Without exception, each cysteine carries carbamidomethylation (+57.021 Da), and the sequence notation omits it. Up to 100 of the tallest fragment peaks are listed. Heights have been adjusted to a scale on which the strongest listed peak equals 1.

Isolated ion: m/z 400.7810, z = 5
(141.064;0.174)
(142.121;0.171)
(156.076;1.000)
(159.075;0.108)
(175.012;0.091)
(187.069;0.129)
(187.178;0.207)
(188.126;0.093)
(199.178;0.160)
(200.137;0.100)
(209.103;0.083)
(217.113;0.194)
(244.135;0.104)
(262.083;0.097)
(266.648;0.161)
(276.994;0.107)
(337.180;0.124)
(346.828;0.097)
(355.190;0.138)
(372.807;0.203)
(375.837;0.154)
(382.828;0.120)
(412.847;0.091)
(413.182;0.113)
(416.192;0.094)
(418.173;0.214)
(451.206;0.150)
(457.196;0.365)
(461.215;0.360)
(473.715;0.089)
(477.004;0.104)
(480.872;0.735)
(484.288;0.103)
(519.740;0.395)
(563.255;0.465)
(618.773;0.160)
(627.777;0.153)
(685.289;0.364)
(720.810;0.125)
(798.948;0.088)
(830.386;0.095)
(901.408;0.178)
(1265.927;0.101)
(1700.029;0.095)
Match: AKTCVADESHAGCEKSLH
Chance of being right: 0.99
Molecular formula: C80H130N26O30S2
Precursor mass error: -10.1 ppm
Backbone bonds with an ion: 11 of 17
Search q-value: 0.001
Source protein: Albumin (ALB, P02769)
Precursor neutral mass: 1998.869 Da
Cleavage: one end was not made by the enzyme
Order not shown by the fragments: A1-K2, T3-C4, G12-E14, K15-L17
Ions assigned:
156.076: y1
480.872: y13^3
563.255: y10^2
519.740: y9^2
457.196: y12^3
685.289: y12^2
461.215: b4
418.173: internal CEK
901.408: y8
618.773: y11-H2O^2
375.837: y10^3
627.777: y11^2
451.206: y8^2
187.069: internal AD
720.810: y13^2
159.075: internal AD-CO
484.288: y4
200.137: b2
262.083: internal TC
346.828: y9^3
830.386: y7
209.103: internal HA

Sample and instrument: Sample: Mus musculus. Sample conditions: strain: HEK293T (expression host); material: purified recombinant ADAMTSL2-Myc-6xHis protein. The protease here was chymotrypsin. Tandem mass spectra were obtained on Q Exactive by means of HCD fragmentation.